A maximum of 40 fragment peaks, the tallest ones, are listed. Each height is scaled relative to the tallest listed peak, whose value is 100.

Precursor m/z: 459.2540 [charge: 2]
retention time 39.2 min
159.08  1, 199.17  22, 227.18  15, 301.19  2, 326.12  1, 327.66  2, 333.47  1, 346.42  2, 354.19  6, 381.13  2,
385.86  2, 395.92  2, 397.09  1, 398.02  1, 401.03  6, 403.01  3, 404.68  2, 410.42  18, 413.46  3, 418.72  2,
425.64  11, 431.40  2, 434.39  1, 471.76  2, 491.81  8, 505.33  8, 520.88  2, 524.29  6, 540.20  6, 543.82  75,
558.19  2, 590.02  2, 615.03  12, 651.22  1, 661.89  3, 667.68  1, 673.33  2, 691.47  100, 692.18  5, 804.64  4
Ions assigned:
505.33,y4
691.47,y5
346.42,y5(2+)
804.64,y6
403.01,y6(2+)
227.18,b2
413.46,b3
199.17,a2
Hits: {"IIWDSRK": "very weak, 30%", "LLE(+57.02)MRAK": "very weak, 20%", "LLWKDSR": "very weak, 10%"}
Different peptides fit this precursor.
Precursor neutral mass: 916.493 Da

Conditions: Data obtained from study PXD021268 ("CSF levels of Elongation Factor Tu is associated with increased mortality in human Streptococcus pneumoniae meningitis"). Taxon: Homo sapiens. Sample conditions: material: cerebrospinal fluid; clinical group: pneumococcal meningitis; time: hospital admission, before antibiotics. The enzyme used for digestion was trypsin. The mass spectrometer used was LTQ Orbitrap, with CID as the fragmentation method. Fragment masses are of low resolution, good to about 0.5 m/z.